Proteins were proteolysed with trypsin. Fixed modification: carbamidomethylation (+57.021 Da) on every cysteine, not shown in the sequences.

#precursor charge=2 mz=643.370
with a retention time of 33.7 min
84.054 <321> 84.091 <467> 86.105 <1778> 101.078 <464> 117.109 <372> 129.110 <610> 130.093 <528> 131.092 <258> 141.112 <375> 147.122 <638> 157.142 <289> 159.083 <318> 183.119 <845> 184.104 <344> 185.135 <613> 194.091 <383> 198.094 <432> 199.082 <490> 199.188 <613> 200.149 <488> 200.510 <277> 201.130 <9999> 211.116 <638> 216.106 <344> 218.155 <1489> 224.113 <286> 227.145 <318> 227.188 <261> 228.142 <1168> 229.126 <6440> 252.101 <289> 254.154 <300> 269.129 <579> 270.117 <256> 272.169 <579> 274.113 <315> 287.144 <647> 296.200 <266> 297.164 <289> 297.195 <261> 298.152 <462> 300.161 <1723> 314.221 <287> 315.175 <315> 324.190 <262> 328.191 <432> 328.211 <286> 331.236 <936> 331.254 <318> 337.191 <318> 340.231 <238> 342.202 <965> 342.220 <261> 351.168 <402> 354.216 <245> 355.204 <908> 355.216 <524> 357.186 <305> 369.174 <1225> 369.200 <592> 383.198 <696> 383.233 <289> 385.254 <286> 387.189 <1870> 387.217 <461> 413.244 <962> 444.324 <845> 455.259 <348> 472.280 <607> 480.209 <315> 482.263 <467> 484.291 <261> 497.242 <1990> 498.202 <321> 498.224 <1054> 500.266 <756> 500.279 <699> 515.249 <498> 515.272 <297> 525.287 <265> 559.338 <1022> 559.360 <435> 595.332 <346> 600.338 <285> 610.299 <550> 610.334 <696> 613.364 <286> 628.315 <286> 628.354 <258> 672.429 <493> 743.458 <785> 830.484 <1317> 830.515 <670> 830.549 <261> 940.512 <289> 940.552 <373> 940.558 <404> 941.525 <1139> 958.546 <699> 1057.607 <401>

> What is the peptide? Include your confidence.
DLVQSAIDLIAK, probability 99%

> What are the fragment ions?
  218.155 y2
  331.236 y3
  444.324 y4
  559.338 y5
  672.429 y6
  743.458 y7
  830.484 y8
  958.546 y9
  1057.607 y10
  229.126 b2
  328.191 b3
  328.211 y6-NH3 2+
  940.552 y9-H2O
  941.525 y9-NH3
  525.287 b5-H2O
  201.130 a2
  300.161 internal AID
  342.202 internal IDL
  387.189 internal SAID
  413.244 internal AIDL

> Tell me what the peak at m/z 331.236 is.
At m/z 331.236 the ion is y3, which denotes the last 3 residues (IAK), charge 1+.

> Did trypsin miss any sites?
Missed cleavages: none.